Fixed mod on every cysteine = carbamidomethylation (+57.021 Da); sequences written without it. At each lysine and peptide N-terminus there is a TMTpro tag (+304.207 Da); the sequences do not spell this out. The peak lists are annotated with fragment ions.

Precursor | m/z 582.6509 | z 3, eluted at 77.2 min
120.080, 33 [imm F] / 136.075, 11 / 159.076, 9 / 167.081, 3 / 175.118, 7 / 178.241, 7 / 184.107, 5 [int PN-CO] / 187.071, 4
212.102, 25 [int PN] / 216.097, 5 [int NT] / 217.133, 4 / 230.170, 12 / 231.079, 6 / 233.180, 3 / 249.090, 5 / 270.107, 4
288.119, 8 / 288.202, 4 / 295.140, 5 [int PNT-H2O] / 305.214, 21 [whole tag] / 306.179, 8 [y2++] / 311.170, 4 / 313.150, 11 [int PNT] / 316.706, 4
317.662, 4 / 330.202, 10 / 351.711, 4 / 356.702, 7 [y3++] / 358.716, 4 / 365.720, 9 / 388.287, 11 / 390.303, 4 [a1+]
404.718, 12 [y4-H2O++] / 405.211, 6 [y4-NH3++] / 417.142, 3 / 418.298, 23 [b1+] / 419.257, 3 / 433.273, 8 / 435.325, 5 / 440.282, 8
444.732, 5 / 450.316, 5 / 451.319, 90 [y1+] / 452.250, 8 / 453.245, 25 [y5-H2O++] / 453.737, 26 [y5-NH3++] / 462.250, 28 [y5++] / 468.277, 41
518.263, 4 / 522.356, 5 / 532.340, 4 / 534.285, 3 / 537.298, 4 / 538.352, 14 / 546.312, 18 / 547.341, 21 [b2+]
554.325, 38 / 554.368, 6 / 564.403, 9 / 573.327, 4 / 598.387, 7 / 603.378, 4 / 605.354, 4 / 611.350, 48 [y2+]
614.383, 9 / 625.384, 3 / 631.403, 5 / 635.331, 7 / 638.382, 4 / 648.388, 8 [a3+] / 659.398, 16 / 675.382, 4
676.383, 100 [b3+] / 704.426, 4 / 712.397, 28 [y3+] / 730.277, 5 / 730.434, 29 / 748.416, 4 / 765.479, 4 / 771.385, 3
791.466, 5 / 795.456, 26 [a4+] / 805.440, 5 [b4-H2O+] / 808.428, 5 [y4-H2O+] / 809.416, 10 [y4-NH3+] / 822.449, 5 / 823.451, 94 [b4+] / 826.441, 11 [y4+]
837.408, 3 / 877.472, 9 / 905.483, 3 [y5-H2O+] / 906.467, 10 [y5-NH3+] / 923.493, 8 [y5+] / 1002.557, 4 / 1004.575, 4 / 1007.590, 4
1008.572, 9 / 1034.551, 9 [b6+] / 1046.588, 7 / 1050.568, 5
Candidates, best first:
* LEEFPNTCK (confidence 0.99)
Monoisotopic mass: 1744.9315 Da
Error: -0.4 ppm
Explained intensity: 59%
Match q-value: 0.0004
Organism: Homo sapiens
Residues the ladder does not order: none

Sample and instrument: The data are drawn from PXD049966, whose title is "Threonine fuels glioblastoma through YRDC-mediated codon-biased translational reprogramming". The biological material was derived from Homo sapiens. The study asks how threonine and the tRNA t6A-modifying enzyme YRDC support elevated translation in glioblastoma stem cells. Proteomes of patient-derived glioblastoma stem cells grown in control or threonine-altered medium were compared using multiplexed TMTpro labelling. Proteolysis was carried out with trypsin. Spectra were acquired by HCD fragmentation; the instrument was Orbitrap Fusion Lumos.